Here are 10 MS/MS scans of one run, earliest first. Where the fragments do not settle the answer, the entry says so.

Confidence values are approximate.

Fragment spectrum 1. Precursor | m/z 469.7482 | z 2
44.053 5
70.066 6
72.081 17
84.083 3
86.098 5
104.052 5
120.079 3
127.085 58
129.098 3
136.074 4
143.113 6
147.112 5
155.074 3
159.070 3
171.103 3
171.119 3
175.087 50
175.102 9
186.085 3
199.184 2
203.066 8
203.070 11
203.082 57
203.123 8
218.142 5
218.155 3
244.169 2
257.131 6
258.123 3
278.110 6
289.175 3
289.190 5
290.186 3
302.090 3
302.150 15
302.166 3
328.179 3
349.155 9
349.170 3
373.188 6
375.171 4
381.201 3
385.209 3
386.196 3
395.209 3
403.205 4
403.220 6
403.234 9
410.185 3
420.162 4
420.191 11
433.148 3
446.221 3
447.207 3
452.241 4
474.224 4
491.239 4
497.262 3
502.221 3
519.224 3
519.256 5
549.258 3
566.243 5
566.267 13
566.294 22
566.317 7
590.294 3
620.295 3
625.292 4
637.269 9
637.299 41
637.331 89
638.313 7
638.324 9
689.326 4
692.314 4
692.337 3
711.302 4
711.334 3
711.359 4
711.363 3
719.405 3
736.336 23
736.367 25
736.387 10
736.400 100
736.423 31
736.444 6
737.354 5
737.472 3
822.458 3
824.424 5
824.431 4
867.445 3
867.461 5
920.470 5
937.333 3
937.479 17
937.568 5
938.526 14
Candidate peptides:
* AMVAYNAAK (99%)
Marked peaks:
736.400: y7
637.331: y6
203.082: b2
175.087: a2
566.294: y5
72.081: V immonium
302.150: b3
420.191: int. AYNA
349.155: int. AYN
403.234: y4
638.324: y6 M+1
373.188: b4
278.110: int. YN
289.190: y3
147.112: y1
104.052: M immonium
136.074: Y immonium
549.258: y5-NH3
867.445: y8
386.196: y4-NH3
84.083: K-NH3 immonium
218.155: y2
186.085: int. NA
620.295: y6-NH3

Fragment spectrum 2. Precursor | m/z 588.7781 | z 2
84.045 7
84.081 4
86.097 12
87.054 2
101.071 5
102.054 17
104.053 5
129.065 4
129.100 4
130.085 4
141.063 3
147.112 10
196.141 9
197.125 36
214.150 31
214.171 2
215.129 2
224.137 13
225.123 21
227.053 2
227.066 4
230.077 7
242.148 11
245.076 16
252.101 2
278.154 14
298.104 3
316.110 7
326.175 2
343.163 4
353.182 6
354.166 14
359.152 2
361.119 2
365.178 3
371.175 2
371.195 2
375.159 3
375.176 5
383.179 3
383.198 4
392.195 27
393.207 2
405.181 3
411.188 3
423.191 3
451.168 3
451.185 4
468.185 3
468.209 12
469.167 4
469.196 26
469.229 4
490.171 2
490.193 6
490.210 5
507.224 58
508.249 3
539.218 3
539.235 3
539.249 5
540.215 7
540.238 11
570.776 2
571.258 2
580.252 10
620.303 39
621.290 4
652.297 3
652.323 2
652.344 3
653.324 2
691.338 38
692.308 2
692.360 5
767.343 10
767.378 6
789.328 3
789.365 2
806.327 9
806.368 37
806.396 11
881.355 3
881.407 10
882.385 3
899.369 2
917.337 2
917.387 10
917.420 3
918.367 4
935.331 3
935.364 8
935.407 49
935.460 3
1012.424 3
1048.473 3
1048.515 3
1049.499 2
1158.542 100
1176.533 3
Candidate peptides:
* QLEDAIDNMK (99%)
Marked peaks:
507.224: y4
935.407: y8
620.303: y5
691.338: y6
806.368: y7
214.150: a2
392.195: y3
469.196: b4-NH3
225.123: b2-NH3
102.054: E immonium
245.076: int. ED
278.154: y2
354.166: b3-NH3
224.137: b2-H2O
86.097: L/I immonium
468.209: y8++
540.238: b5-NH3
242.148: b2
917.387: y8-H2O
767.343: b7-H2O
580.252: precursor-NH3++
881.407: b8-H2O
147.112: y1
316.110: int. EDA
230.077: int. DN
84.045: E-H2O immonium
353.182: b3-H2O
490.193: y4-NH3
539.249: b5-H2O
101.071: a1
104.053: M immonium
375.176: y3-NH3
84.081: K-NH3 immonium
129.100: y1-H2O
227.066: int. ED-H2O
130.085: y1-NH3
918.367: y8-NH3
343.163: int. IDN
1012.424: b9-H2O
1048.515: y9
298.104: int. EDA-H2O
789.328: y7-NH3
882.385: b8-NH3
87.054: N immonium
653.324: b6-NH3
371.195: b3
361.119: int. DNM
652.323: b6-H2O

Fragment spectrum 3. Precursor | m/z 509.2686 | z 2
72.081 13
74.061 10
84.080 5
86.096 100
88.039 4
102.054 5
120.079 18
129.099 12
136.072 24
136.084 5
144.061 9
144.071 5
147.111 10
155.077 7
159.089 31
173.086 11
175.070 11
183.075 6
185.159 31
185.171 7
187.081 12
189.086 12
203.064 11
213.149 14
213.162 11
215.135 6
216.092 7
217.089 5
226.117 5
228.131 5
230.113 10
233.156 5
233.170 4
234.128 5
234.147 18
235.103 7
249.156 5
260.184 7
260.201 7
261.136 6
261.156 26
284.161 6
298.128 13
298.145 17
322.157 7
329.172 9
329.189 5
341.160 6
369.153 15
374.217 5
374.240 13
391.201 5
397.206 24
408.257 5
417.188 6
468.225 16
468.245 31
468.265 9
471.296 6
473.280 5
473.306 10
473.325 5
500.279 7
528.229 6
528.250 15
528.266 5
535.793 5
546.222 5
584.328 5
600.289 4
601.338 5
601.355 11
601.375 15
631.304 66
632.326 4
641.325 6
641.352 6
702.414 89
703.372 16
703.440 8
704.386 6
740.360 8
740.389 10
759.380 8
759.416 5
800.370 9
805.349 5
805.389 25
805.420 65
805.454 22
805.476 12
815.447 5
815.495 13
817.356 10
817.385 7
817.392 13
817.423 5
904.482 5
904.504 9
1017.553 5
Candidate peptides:
* DSITQVLNK (99%)
Marked peaks:
86.096: L/I immonium
702.414: y6
261.156: y2
298.145: b3-H2O
601.375: y5
72.081: V immonium
815.495: y7
374.240: y3
129.099: y1-H2O
203.064: b2
175.070: a2
473.306: y4
74.061: T immonium
740.389: b7-NH3
147.111: y1
500.279: precursor-H2O++
417.188: b4
528.229: b5-NH3
408.257: y7++
84.080: K-NH3 immonium
1017.553: precursor
584.328: y5-NH3
88.039: a1
Another precursor seems to contribute: EAWYAYSK [z=2] - y2 234.147, y3 397.206, y4 468.245, y5 631.304, y6 817.385

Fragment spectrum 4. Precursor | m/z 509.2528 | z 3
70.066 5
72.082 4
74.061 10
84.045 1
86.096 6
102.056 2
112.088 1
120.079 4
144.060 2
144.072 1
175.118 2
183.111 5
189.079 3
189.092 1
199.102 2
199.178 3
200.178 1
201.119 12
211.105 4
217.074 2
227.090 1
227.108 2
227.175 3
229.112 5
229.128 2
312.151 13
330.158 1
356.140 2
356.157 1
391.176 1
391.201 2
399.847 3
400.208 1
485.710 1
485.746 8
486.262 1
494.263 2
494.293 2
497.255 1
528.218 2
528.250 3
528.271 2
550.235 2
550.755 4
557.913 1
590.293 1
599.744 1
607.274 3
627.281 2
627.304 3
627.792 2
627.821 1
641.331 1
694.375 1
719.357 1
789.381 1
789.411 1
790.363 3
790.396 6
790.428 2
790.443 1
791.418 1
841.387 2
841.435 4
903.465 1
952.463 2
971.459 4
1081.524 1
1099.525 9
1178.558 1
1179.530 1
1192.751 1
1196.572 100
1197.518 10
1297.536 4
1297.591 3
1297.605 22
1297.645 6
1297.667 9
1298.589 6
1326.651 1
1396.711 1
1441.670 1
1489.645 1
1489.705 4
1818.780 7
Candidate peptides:
* EVTPEEFAEYRR (99%)
Marked peaks:
1196.572: y9
1297.605: y10
312.151: b3-H2O
201.119: a2
74.061: T immonium
1099.525: y8
485.746: y7++
1298.589: y10 M+1
70.066: P immonium
229.112: b2
120.079: F immonium
841.435: y6
211.105: b2-H2O
72.082: V immonium
175.118: y1
494.293: y3
227.108: int. PE
102.056: a1
952.463: y7-H2O
1179.530: y9-NH3
84.045: E-H2O immonium
1081.524: y8-H2O
1178.558: y9-H2O
330.158: b3
590.293: y9-NH3++
694.375: y5
112.088: R-NH3 immonium
1396.711: y11

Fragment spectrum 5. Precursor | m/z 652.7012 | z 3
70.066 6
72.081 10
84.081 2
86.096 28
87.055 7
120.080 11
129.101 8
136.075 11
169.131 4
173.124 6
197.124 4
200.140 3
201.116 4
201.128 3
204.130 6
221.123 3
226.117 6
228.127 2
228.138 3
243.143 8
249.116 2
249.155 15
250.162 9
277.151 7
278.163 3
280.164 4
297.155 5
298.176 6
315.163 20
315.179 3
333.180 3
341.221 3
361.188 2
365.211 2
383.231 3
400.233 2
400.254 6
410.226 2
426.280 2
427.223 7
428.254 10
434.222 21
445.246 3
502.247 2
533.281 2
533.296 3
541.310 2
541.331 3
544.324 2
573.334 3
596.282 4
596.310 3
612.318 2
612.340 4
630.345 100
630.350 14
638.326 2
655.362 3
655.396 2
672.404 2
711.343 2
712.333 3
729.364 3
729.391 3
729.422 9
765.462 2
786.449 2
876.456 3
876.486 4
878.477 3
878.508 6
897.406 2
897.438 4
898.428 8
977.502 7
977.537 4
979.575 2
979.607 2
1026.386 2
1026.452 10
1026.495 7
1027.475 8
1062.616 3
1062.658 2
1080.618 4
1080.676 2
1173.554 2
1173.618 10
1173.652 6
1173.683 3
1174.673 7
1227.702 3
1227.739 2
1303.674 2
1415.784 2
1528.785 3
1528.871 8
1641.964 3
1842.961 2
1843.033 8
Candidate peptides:
* LSNLLNKPVTFVPVTEGK (50%)
* LSNLINKPVTFVPVTEGK (50%)
Marked peaks (first sequence):
630.345: y6
86.096: L/I immonium
434.222: y4
315.163: b3
120.080: F immonium
428.254: b4
72.081: V immonium
729.422: y7
1528.871: y14
1843.033: y17
129.101: y1-H2O
243.143: int. NK
427.223: int. PVTE
1174.673: y11 M+1
87.055: N immonium
204.130: y2
400.254: a4
70.066: P immonium
173.124: a2
878.508: y16++
298.176: int. PVT
1173.652: y11
297.155: b3-H2O
977.537: y9
876.486: y8
612.340: y6-H2O
280.164: int. PVT-H2O
1080.618: b10
228.138: int. NL
200.140: int. NL-CO
541.331: b5
1641.964: y15
333.180: y3
341.221: int. NLL
1227.702: b11
533.296: y5
445.246: int. PVTF
655.362: b6
1062.616: b10-H2O
383.231: b7-H2O++
201.128: b2
765.462: b7-H2O
410.226: b4-H2O
638.326: b6-NH3
1415.784: y13
979.607: b9
365.211: y7++
84.081: K-NH3 immonium

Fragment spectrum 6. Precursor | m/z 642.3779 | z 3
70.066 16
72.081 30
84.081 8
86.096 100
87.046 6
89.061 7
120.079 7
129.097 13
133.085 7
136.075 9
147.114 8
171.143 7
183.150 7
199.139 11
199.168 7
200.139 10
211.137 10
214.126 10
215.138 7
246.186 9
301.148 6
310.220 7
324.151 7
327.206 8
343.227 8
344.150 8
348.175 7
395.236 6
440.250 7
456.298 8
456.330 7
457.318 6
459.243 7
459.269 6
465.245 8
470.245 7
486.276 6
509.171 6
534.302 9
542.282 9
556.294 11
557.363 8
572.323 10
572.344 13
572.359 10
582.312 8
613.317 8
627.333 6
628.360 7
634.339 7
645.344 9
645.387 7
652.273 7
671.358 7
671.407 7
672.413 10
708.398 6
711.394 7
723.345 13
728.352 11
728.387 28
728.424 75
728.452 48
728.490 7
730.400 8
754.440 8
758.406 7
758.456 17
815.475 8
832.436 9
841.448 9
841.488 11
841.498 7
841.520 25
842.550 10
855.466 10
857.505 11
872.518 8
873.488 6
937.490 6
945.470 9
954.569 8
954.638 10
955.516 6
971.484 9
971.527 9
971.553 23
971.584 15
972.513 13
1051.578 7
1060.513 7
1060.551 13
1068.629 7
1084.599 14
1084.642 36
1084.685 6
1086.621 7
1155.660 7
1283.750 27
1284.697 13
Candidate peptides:
* TKITNSIVNLIGNTPIVK (99%)
Marked peaks:
86.096: L/I immonium
728.424: y7
1084.642: b10
72.081: V immonium
841.520: y8
971.553: b9
758.456: b7
70.066: P immonium
857.505: b8
214.126: b4-NH3++
645.344: b6
534.302: b10-NH3++
246.186: y2
84.081: K-NH3 immonium
343.227: b3
954.569: y9
147.114: y1
327.206: y6-H2O++
557.363: y5
711.394: y7-NH3
671.407: y6
1051.578: y10-NH3
456.330: y4
1068.629: y10
486.276: b9++
627.333: b6-H2O

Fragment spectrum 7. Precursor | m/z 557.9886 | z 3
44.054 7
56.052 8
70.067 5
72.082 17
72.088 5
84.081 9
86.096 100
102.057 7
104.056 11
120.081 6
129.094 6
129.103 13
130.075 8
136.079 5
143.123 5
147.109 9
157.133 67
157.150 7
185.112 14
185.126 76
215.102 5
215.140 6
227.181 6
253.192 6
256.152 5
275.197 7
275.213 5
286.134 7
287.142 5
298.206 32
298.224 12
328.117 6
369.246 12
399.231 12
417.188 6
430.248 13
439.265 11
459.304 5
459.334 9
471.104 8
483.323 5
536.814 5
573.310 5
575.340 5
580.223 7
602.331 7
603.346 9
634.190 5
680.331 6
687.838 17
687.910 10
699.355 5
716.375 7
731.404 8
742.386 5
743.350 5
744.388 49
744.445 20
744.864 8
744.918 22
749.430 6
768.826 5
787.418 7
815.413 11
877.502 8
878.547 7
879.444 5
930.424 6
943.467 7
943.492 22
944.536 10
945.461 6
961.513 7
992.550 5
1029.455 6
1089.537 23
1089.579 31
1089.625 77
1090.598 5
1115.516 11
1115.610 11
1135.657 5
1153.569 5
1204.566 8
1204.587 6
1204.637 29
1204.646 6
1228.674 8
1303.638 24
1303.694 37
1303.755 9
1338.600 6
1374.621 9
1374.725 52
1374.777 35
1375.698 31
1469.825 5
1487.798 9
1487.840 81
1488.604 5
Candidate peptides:
* ALLAVDPDFRDALKK (99%)
Marked peaks:
86.096: L/I immonium
1487.840: y13
1089.625: y9
185.126: b2
157.133: a2
1374.725: y12
744.388: y13++
1303.694: y11
298.206: b3
1204.637: y10
72.082: V immonium
129.103: y1-H2O
430.248: y7-H2O++
369.246: b4
439.265: y7++
84.081: K-NH3 immonium
147.109: y1
459.334: y4
877.502: y7
286.134: int. AVD
120.081: F immonium
328.117: int. DPD
70.067: P immonium
275.213: y2
536.814: y9-NH3++
992.550: y8
1469.825: y13-H2O
699.355: b13++
215.102: int. VD

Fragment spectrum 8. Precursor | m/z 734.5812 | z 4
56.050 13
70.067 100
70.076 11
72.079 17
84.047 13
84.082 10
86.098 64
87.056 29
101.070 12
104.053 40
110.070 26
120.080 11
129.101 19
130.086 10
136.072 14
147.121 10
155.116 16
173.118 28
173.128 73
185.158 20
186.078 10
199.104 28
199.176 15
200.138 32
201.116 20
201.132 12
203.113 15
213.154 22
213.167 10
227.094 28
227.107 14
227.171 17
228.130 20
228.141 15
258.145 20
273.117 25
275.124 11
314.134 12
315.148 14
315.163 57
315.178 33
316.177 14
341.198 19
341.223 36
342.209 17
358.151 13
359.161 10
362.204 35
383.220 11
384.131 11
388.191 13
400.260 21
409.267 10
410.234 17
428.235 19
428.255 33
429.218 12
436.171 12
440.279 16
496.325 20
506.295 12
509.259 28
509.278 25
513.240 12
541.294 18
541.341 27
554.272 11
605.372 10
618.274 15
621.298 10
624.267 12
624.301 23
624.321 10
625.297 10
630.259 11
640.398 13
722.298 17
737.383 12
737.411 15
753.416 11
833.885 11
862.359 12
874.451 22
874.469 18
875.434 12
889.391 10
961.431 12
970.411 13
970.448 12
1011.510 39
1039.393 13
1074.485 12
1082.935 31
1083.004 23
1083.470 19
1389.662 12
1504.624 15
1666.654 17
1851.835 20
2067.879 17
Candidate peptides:
* SLNLLVMPESGQYDFDDHHLDFSQK (99%)
Marked peaks:
70.067: P immonium
173.128: a2
86.098: L/I immonium
315.163: b3
104.053: M immonium
1011.510: y8
341.223: int. LNL
362.204: y3
428.255: b4
1082.935: y18++
87.056: N immonium
199.104: int. PE-CO
541.341: b5
110.070: H immonium
273.117: int. SGQ
509.278: y4
624.301: y5
874.451: y7
400.260: a4
258.145: y2-NH3
1851.835: y15
201.116: b2
129.101: y1-H2O
72.079: V immonium
1666.654: y13
722.298: y18+++
410.234: b4-H2O
2067.879: y17
227.107: int. PE
84.047: E-H2O immonium
640.398: b6
314.134: int. PES
737.383: y6
1074.485: y18-NH3++
429.218: y7-NH3++
513.240: int. HLDF
101.070: Q immonium
961.431: y16-NH3++
753.416: b7-H2O
275.124: int. HH
833.885: y13++
120.080: F immonium
621.298: y10++
625.297: y5 M+1
84.082: K-NH3 immonium
889.391: y14-NH3++
130.086: y1-NH3

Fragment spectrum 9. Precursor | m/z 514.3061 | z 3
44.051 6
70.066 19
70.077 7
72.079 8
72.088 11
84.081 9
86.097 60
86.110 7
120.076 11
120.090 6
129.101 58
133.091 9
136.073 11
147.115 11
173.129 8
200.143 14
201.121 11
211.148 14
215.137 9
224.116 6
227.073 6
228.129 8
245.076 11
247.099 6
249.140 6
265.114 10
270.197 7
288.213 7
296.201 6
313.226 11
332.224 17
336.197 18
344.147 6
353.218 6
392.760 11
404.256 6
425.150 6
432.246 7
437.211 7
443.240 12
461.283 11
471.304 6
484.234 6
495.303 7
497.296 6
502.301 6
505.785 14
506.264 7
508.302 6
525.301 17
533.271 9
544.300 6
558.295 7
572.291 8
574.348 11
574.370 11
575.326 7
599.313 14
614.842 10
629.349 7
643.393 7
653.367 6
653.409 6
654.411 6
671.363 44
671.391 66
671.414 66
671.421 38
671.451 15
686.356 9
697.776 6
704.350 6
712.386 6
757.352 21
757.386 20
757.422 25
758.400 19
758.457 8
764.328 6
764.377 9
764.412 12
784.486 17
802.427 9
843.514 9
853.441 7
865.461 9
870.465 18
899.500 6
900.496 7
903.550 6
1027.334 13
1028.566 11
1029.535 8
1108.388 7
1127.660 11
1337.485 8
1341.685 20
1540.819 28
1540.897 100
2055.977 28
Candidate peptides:
* AKLTVEDLPLEGKK (99%)
Marked peaks:
1540.897: precursor
671.391: y12++
671.414: y6
86.097: L/I immonium
129.101: y1-H2O
757.422: b7
70.066: P immonium
870.465: b8
336.197: y6++
784.486: y7
332.224: y3
525.301: int. PLEGK
200.143: b2
505.785: y9-H2O++
1127.660: y10
313.226: b3
461.283: y4
574.348: y5
1028.566: y9
392.760: y7++
147.115: y1
614.842: y11++
84.081: K-NH3 immonium
72.079: V immonium
506.264: y9-NH3++
853.441: b8-NH3
344.147: int. VED
296.201: b3-NH3
653.409: y6-H2O
654.411: y6-NH3
508.302: precursor-H2O+++
899.500: y8
44.051: a1

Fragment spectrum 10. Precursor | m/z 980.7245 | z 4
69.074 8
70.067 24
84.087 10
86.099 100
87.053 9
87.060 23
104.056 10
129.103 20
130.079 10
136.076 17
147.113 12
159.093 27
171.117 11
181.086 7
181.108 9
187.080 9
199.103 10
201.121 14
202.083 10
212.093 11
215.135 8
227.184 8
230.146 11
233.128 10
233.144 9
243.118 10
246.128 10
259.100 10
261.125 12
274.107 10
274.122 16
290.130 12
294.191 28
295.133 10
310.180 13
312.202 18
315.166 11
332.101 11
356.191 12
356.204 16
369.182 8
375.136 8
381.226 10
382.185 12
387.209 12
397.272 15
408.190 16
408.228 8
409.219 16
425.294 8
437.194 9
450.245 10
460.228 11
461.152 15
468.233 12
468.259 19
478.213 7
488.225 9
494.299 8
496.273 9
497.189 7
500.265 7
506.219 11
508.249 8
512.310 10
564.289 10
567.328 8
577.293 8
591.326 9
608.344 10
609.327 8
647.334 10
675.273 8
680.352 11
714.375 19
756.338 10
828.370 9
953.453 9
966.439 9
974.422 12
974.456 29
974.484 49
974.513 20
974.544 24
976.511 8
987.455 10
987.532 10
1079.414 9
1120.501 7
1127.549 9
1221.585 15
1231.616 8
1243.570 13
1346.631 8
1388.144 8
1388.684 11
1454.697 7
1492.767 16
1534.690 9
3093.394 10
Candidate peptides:
* ISNPTILSRM(ox)SDEELTKYFEGM(ox)GWKPYFVSAYK (80%)
Marked peaks:
86.099: L/I immonium
974.484: y8
159.093: W immonium
70.067: P immonium
129.103: y1-H2O
714.375: y6
136.076: Y immonium
1492.767: y12
408.190: int. PYF
461.152: int. SDEE
1221.585: y20-H2O++
201.121: b2
310.180: y2
147.113: y1
468.233: y4
315.166: b3
512.310: int. PTILS
381.226: y3
450.245: y4-H2O
608.344: b6-H2O
87.053: N immonium
567.328: y5
609.327: b6-NH3
478.213: int. SRM(ox)S

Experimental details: Conditions of this sample: organism: Lactobacillus reuteri; strain: ATCC 23272; material: cell pellet; time: 60 h growth; medium: MRS broth, anaerobic. Proteins were cut into peptides with trypsin. The spectra were recorded on TripleTOF 5600.